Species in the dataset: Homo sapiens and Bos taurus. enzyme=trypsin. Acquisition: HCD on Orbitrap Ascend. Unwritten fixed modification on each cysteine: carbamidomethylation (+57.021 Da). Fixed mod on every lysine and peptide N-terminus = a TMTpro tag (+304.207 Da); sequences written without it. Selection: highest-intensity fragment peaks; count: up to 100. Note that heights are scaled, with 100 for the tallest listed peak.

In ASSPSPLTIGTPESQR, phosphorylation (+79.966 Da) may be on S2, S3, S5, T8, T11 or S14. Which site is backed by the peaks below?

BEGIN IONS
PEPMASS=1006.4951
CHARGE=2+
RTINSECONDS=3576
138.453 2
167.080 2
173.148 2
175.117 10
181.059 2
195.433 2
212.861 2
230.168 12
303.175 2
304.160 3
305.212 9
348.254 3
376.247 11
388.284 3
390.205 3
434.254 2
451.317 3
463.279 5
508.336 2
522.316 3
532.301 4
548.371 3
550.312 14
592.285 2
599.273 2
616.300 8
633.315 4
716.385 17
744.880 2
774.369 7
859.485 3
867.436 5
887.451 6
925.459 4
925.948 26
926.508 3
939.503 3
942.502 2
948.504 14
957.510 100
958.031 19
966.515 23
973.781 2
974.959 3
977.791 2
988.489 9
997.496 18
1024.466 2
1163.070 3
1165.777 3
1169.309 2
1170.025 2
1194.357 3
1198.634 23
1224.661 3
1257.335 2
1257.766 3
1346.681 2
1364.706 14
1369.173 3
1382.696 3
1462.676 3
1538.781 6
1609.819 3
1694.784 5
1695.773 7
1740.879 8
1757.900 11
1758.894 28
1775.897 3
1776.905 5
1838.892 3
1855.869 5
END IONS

The position is S5, as in ASSPS[Phospho]PLTIGTPESQR. With the modification on S5 there is a fit to b3 at 550.312 and y13 at 1462.676; with it on S3 there is not. The ion evidence from b2 at 463.279, b3 at 550.312 and y13 at 1462.676 matches a modified S5 and not a modification on S2. y9 at 988.489 and y11 at 1198.634 can be matched with the modification on S5, but not with it on T8.

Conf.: very high
Fragment annotation:
  175.117 y1
  303.175 y2
  305.212 cleaved tag
  348.254 a1
  376.247 b1
  390.205 y3
  463.279 b2
  522.316 a3
  532.301 b3-H2O
  550.312 b3
  599.273 y5-NH3
  616.300 y5
  716.385 b5-H3PO4
  774.369 y7
  887.451 y8
  957.510 precursor-H3PO4 2+
  988.489 y9
  997.496 precursor-H2O 2+
  1198.634 y11
  1364.706 y13-H3PO4
  1462.676 y13
  1538.781 y15-H3PO4